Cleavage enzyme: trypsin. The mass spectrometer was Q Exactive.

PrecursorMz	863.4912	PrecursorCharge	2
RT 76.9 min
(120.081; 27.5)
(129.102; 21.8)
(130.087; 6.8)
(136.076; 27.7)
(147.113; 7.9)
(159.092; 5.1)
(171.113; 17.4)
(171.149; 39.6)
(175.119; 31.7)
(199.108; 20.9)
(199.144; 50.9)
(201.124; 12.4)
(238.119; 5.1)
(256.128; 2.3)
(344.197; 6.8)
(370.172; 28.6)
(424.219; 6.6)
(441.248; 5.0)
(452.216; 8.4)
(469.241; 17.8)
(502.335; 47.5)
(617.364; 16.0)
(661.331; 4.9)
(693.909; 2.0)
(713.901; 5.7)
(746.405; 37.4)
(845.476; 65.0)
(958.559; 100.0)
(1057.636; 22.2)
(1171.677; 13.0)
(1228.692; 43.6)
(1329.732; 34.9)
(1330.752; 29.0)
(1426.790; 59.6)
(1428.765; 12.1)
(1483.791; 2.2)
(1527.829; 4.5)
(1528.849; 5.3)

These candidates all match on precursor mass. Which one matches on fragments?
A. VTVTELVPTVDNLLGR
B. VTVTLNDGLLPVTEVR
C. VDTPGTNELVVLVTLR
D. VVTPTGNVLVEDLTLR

Option D. Compare the matched b and y ions: 4 for A, 4 for B, 1 for C and 14 for D.

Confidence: high, 99%
Matched peaks: 175.119 = y1; 502.335 = y4; 617.364 = y5; 746.405 = y6; 845.476 = y7; 958.559 = y8; 1057.636 = y9; 1171.677 = y10; 1228.692 = y11; 1329.732 = y12; 1426.790 = y13; 713.901 = y13++; 1527.829 = y14; 199.144 = b2; 171.149 = a2; 171.113 = internal TP-CO; 199.108 = internal TP; 201.124 = internal VT; 238.119 = internal PTG-H2O; 256.128 = internal PTG; 370.172 = internal PTGN; 469.241 = internal PTGNV